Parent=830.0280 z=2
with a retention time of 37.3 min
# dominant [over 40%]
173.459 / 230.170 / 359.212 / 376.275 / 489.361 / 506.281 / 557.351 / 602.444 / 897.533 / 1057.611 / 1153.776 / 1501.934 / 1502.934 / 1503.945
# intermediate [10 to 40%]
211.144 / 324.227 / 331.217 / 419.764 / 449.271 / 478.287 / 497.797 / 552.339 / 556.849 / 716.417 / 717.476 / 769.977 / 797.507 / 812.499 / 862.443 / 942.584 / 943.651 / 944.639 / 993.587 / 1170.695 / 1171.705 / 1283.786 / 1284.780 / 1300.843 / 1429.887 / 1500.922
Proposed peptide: (tmt)-EFPLLLDIIK(tmt)
P(correct): 99%
Mods: a TMT 6/10/11-plex tag on the N-terminus and a TMT 6/10/11-plex tag on K10 | Chemical formula: C75[13C]8H137N13[15N]2O19 | Monoisotopic mass: 1658.0424 Da | Error: -0.6 ppm | Intensity explained: 63% | Protein: Leucine-rich repeat transmembrane protein CCDC168 (CCDC168, Q8NDH2) | Taxon: Homo sapiens | Neutral mass: 1658.041 Da | Order not shown by the fragments: P3-L4
Fragment ions: b2 (506.281), b1 (359.212), y1 (376.275), tag ion (230.170), y8 (1153.776), y3 (602.444), b7 (1057.611), y2 (489.361), b4 (716.417), y4 (717.476), a2 (478.287), y9 (1300.843), b8+i (1171.705), b6 (942.584), a1 (331.217), b8 (1170.695), b9+i (1284.780), int. PL (211.144), int. PLLLD (552.339), int. PLL (324.227), b9 (1283.786)

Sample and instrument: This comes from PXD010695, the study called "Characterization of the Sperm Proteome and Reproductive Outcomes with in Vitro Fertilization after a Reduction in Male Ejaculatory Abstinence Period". The sample was taken from Homo sapiens. Experimental condition: material: sperm from semen; clinical group: normal. Enzyme: trypsin. The instrument in this experiment was Orbitrap Fusion; ions were fragmented by HCD.